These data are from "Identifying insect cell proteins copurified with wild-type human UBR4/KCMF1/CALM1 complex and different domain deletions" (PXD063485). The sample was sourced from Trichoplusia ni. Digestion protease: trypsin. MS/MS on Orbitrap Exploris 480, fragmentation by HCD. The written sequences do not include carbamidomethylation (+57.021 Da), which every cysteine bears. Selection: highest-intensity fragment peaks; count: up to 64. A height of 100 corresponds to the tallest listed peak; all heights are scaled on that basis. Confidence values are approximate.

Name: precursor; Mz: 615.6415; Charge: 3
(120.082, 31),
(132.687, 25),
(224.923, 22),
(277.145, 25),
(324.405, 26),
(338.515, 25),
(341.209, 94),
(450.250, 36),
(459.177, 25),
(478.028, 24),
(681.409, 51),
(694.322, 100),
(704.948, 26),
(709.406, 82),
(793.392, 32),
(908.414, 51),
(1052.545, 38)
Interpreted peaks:
* 450.250 = y3 +FQR
* 694.322 = y5 +ED
* 793.392 = y6 +V
* 908.414 = y7 +D
* 709.406 = b7
* 1052.545 = b10 +LDD
* 681.409 = a7
* 459.177 = int. DDVE
* 120.082 = F immonium
Potential peptides: {"GGLRDPILDDVEDFQR": "strong"}
Elemental formula: C79H125N23O28; Precursor mass error: -2.0 ppm; Explained intensity: 62%; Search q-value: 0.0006; Precursor neutral mass: 1843.903 Da; Stretches of unproven order: G1-I7, L8-D9, E12-D13, F14-R16